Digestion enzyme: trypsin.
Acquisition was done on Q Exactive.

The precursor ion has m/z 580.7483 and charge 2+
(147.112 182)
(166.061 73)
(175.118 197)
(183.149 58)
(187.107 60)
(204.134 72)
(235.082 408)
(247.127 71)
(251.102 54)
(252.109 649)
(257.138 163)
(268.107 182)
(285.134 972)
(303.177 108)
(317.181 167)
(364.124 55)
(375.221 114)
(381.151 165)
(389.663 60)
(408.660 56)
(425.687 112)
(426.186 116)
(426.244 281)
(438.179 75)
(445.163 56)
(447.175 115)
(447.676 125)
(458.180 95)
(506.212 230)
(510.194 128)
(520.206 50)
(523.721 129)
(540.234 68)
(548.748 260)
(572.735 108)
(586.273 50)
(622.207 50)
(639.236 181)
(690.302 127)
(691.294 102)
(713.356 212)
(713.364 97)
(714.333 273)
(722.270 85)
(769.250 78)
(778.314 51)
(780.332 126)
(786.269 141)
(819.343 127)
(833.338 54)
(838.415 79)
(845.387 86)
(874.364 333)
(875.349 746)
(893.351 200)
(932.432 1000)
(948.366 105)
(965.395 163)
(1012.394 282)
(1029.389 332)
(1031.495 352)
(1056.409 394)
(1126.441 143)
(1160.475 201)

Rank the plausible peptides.
1. NHEEEM[+15.9949]KDL [99%]

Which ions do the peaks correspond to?
b2 at 252.109, b2-NH3 at 235.082, b8 at 1029.389, parent-CH4SO^2 at 548.748, b5 at 639.236, b3 at 381.151, b8-CH4SO at 965.395, b6 at 786.269, y8^2 at 523.721, b4 at 510.194, y6 at 780.332, y3 at 375.221, y7-CH4SO at 845.387, b6-CH4SO at 722.270, b6-NH3 at 769.250, y2 at 247.127, b3-NH3 at 364.124, b5-NH3 at 622.207, int. EM[+15.9949]KD at 520.206